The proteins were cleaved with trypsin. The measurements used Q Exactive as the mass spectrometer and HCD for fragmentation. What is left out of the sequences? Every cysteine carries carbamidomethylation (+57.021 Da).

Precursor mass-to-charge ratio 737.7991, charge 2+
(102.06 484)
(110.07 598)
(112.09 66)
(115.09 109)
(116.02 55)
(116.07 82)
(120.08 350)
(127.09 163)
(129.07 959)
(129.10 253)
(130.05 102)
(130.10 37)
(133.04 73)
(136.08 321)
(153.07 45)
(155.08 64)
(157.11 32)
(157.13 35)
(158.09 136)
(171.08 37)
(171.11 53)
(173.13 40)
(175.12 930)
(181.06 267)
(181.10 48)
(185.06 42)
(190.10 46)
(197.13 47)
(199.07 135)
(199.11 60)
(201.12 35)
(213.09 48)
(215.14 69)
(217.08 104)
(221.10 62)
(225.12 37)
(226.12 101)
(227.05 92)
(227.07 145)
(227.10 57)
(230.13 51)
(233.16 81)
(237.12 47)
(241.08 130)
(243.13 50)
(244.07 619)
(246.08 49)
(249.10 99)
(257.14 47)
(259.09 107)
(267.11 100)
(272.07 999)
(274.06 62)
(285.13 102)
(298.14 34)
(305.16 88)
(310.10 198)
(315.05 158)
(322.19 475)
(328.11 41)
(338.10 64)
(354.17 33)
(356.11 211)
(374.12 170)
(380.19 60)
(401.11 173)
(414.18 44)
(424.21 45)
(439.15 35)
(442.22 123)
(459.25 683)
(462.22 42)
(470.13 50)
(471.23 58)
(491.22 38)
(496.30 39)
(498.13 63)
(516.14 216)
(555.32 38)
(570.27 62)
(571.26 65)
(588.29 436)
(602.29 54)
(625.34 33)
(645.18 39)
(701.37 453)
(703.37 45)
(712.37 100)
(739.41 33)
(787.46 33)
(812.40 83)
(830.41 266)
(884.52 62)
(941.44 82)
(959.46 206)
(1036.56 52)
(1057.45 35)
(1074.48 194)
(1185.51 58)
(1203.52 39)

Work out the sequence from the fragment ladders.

In neutral form, the 2+ precursor at m/z 737.7991 has a mass of 1473.584 Da.

For the y series, read from the C-terminus and start from water plus a proton (19.018):
y1 175.12: +156.10 = R
y2 322.19: +147.07 = F
y3 459.25: +137.06 = H
y4 588.29: +129.04 = E
y5 701.37: +113.08 = L/I
y6 830.41: +129.04 = E
y7 959.46: +129.05 = E
y8 1074.48: +115.02 = D
y9 1203.52: +129.04 = E
MH+ - last y ion: 271.07 = a gap of unknown composition

b ladder, read from the N-terminal end, beginning with a proton (1.007):
b(n) 272.07: +271.06 = a gap of unknown composition
b(n) 401.11: +129.04 = E
b(n) 516.14: +115.03 = D
b(n) 645.18: +129.04 = E

Sequence with mass gaps: <gap 271.06>EDEELEHFR. Each L may be isoleucine.

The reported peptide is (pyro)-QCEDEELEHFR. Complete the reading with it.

Gap 271.06 -> (pyro)-QC(cam) (271.063)
The whole peptide comes to 1473.583 Da, against 1473.584 measured.

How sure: 99%
Ion assignments: 102.06 imm. E | 110.07 imm. H | 112.09 imm. R-NH3 | 120.08 imm. F | 133.04 imm. C(cam) | 157.11 y1-H2O | 158.09 y1-NH3 | 175.12 y1 | 215.14 int. EL-CO | 225.12 int. EL-H2O | 241.08 int. EE-H2O | 243.13 int. EL | 244.07 a2 | 249.10 int. EH-H2O | 257.14 int. HF-CO | 259.09 int. EE | 267.11 int. EH | 272.07 b2 | 285.13 int. HF | 305.16 y2-NH3 | 322.19 y2 | 356.11 int. EDE-H2O | 374.12 int. EDE | 380.19 int. LEH | 401.11 b3 | 414.18 int. EHF | 442.22 y3-NH3 | 459.25 y3 | 471.23 y7-H2O++ | 498.13 b4-H2O | 516.14 b4 | 570.27 y4-H2O | 571.26 y4-NH3 | 588.29 y4 | 645.18 b5 | 701.37 y5 | 812.40 y6-H2O | 830.41 y6 | 941.44 y7-H2O | 959.46 y7 | 1057.45 y8-NH3 | 1074.48 y8 | 1185.51 y9-H2O | 1203.52 y9